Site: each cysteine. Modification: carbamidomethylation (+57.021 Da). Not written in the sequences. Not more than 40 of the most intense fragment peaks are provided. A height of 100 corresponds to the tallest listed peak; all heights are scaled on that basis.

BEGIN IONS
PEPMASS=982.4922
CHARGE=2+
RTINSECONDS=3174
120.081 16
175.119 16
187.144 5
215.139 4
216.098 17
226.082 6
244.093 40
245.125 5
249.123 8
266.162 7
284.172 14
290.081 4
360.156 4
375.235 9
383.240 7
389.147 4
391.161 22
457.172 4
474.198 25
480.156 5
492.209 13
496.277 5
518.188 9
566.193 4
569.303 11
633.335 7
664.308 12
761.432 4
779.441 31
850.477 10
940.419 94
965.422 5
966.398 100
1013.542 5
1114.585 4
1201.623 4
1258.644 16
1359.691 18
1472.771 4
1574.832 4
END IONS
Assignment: NEFTITGSTYAPIGEVHK
Confidence in the match: confident
Modified residues: none | Precursor error: +0.6 ppm | Share of listed intensity explained: 52% | From protein: Sarcoplasmic/endoplasmic reticulum calcium ATPase 2 (ATP2A2, P16615) | Position in protein: 380-397 | Residues whose order the peaks leave open: N1-E2, P12-I13, G14-E15, H17-K18
Ions assigned:
ion	m/z
Imm-F	120.081
int(TI-28)	187.144
int(TI)	215.139
a2	216.098
b2-18	226.082
b2	244.093
int(FT)	249.123
y2-18	266.162
y2	284.172
y3	383.240
b3	391.161
b4-18	474.198
b4	492.209
int(PIGEV)	496.277
y5	569.303
int(PIGEVH)	633.335
y7-18	761.432
y7	779.441
y8	850.477
y9	1013.542
y10	1114.585
y11	1201.623
y12	1258.644
y13	1359.691
y14	1472.771

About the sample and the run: Sample from Homo sapiens. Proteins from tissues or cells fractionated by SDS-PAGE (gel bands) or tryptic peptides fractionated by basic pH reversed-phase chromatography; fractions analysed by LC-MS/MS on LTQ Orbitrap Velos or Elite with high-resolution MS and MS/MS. Sample details: clinical group: histologically normal; time: adult; material: heart; extract: basic reversed-phase peptide fractionation; method: basic reversed-phase fractionation, LTQ Orbitrap Elite; fraction: 09. Fragmentation technique: HCD.